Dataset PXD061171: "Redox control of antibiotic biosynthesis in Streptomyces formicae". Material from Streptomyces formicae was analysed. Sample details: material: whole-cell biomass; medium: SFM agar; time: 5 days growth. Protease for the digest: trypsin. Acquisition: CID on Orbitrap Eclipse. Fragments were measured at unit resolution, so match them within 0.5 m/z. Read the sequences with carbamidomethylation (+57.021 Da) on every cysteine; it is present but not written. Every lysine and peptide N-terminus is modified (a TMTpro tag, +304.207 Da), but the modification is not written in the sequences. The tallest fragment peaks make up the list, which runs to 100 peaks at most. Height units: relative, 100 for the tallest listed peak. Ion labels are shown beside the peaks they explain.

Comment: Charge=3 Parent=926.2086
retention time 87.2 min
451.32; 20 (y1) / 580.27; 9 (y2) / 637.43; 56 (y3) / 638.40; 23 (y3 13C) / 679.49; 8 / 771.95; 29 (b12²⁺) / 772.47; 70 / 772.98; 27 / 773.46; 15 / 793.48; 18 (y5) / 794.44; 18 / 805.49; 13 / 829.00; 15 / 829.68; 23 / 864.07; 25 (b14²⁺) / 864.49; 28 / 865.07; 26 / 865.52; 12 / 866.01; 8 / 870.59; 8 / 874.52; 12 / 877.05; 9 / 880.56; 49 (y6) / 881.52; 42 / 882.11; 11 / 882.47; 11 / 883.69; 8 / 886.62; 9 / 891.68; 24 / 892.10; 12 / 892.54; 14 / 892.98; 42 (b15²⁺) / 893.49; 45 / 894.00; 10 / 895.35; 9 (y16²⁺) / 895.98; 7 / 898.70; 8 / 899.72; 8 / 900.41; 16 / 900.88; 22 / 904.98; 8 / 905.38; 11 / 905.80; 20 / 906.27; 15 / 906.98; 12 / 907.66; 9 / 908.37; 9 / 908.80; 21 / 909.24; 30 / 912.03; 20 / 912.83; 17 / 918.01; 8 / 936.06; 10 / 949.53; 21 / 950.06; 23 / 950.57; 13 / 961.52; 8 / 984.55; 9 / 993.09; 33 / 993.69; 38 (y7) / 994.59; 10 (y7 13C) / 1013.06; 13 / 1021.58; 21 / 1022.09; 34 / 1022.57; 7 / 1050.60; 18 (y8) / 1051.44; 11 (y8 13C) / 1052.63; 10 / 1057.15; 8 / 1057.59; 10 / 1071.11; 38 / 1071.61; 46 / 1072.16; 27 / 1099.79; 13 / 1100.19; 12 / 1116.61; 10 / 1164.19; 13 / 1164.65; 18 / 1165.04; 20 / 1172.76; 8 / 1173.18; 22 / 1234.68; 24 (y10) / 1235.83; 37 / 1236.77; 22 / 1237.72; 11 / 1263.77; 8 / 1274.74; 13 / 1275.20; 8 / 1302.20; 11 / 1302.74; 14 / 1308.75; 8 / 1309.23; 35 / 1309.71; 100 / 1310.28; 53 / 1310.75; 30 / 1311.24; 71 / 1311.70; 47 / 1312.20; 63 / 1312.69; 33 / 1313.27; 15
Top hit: EIATLRPTAVADLAGISGVGEK
Certainty: 0.90
PTMs: only the fixed ones
Chemical formula: C110[13C]14H212N28[15N]4O38
Calculated monoisotopic mass: 2775.5991 Da
Precursor error: +1.7 ppm
Matched intensity: 18%
Cleavages seen: 9 of 21
From protein: DNA helicase RecQ (KY5_4721, A0A291QDG1)
Protein's organism: Streptomyces formicae
Precursor neutral mass: 2775.604 Da
Residues whose order the peaks leave open: E1-R6, P7-D12, L13-A14, G18-V19